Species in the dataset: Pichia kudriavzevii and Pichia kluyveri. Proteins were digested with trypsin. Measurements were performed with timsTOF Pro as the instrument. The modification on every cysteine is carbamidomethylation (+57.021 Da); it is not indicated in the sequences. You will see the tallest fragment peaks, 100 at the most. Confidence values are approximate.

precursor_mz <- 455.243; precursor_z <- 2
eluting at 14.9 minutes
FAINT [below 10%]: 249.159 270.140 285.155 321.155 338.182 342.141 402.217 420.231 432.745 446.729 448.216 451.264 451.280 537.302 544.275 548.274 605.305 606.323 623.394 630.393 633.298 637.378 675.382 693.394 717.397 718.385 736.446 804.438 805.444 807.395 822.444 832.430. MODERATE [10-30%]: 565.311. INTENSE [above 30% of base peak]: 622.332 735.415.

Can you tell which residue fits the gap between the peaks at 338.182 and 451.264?
The peaks are 113.082 apart, matching leucine or isoleucine (L/I) with residue mass 113.084.

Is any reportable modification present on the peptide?
Nope.

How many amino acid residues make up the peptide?
It has 8 residues.

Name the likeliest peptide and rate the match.
SSLGNLYR
Match confidence: 99%

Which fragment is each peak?
- 270.140: b3-H2O
- 285.155: int. LGN
- 321.155: y2-NH3
- 338.182: y2
- 446.729: prec-NH3++
- 448.216: int. GNLY
- 451.264: y3
- 548.274: y4-NH3
- 565.311: y4
- 605.305: y5-NH3
- 622.332: y5
- 718.385: y6-NH3
- 735.415: y6
- 804.438: y7-H2O
- 822.444: y7